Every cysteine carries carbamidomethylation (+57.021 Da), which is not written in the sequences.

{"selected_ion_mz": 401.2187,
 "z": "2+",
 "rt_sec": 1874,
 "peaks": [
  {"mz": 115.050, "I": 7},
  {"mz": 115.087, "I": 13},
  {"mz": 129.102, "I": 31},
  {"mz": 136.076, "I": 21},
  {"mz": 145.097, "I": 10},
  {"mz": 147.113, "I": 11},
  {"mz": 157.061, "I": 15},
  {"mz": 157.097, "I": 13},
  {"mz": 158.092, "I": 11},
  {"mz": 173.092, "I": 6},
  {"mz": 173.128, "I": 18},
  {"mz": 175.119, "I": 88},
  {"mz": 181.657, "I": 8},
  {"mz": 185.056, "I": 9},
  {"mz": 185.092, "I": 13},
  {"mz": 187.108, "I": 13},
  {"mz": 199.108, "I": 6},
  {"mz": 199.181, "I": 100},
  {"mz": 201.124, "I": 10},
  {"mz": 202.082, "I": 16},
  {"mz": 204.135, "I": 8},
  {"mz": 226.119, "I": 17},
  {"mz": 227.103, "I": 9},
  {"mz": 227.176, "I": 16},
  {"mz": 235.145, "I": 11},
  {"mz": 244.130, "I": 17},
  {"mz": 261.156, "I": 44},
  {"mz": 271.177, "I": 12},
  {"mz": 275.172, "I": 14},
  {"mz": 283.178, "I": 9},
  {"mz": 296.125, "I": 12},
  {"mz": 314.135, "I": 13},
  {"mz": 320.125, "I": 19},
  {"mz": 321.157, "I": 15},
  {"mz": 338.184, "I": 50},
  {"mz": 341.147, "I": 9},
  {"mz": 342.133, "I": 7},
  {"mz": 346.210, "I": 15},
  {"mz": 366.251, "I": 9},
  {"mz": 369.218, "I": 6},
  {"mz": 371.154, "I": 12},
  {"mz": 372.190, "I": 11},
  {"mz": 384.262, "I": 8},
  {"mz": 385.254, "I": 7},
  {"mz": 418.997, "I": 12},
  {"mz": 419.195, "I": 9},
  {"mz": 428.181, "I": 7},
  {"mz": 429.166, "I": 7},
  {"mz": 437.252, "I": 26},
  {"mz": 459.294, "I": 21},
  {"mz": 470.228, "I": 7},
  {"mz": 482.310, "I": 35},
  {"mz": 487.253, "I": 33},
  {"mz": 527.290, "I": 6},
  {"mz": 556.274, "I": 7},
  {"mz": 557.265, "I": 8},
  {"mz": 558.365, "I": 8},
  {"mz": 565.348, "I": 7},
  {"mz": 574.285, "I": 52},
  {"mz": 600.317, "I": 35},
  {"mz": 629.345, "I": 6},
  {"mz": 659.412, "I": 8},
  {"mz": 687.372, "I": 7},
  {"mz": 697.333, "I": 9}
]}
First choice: TAM(ox)PPLR, 0.98
Formula: C34H60N10O10S | Calculated mass: 800.4215 Da | Explained intensity: 19% | Backbone bonds with an ion: 4 of 6 | Protein: Conserved protein (Rv2314c, P71898) | Neutral mass: 800.423 Da | Order taken from the database: T1-A2, P5-L6
Fragment ions: 145.097 [a2] | 158.092 [y1-NH3] | 173.092 [b2] | 175.119 [y1] | 271.177 [y2-NH3] | 320.125 [b3] | 369.218 [p-CH4SO^2] | 385.254 [y3] | 482.310 [y4] | 565.348 [y5-CH4SO] | 629.345 [y5]

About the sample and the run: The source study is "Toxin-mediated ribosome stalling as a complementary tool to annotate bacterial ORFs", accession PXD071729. Species: Mycobacterium tuberculosis H37Rv. The peptides result from digestion with trypsin. Acquired on Orbitrap Eclipse.